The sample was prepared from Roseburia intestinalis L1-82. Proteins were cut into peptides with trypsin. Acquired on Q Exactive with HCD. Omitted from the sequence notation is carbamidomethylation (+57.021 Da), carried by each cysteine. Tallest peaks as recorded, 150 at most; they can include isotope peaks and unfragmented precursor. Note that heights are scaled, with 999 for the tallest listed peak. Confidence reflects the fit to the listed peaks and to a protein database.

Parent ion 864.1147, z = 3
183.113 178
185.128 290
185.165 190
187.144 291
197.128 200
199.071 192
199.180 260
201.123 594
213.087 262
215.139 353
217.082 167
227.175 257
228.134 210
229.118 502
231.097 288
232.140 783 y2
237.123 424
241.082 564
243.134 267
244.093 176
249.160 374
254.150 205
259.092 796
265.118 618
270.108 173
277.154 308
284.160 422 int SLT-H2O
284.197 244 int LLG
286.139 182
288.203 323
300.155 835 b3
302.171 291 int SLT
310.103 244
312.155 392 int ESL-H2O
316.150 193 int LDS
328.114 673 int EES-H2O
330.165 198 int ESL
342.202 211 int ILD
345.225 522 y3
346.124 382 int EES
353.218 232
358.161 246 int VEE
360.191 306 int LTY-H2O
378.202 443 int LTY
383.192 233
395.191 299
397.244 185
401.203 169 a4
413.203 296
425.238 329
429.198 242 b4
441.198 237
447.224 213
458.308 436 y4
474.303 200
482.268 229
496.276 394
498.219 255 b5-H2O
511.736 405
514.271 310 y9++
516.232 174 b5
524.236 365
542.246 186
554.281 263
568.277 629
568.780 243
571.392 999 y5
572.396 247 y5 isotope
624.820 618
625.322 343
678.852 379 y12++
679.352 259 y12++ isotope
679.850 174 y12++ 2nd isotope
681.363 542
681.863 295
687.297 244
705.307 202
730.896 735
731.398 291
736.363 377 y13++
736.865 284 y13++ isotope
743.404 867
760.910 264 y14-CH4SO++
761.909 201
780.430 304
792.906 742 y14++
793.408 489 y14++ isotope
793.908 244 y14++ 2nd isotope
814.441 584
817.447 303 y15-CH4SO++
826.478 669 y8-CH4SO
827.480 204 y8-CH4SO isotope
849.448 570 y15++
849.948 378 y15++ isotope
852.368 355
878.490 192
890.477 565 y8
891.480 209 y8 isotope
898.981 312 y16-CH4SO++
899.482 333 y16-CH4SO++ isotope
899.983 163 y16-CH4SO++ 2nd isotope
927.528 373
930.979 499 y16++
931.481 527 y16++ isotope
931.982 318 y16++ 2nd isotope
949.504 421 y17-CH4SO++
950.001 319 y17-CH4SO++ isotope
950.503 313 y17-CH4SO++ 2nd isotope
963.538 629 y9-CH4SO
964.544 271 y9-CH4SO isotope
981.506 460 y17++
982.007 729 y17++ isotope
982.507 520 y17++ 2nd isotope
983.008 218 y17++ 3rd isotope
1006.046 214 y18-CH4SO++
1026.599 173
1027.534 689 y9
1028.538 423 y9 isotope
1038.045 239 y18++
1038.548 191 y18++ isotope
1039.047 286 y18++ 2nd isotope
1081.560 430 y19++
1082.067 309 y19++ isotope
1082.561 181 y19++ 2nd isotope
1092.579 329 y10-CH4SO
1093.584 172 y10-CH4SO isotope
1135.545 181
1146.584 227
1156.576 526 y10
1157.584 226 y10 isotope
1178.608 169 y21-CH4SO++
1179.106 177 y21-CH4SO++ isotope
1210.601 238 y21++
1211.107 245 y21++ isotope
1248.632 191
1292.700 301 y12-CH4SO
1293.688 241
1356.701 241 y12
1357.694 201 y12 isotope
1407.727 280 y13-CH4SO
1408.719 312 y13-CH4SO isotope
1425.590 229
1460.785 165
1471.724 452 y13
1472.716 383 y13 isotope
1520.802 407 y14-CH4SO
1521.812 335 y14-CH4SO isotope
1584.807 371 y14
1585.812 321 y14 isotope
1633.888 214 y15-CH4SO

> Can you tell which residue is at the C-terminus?
R = arginine.

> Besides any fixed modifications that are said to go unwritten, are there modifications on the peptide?
Yes, modified as follows: oxidation on M17.

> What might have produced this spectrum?
1. AVEESLTYILDSLEHGM[Oxidation]DILLGR - very high, 99%

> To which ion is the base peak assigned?
Peak m/z 571.392 -> y5: the last 5 residues (ILLGR), charge 1+.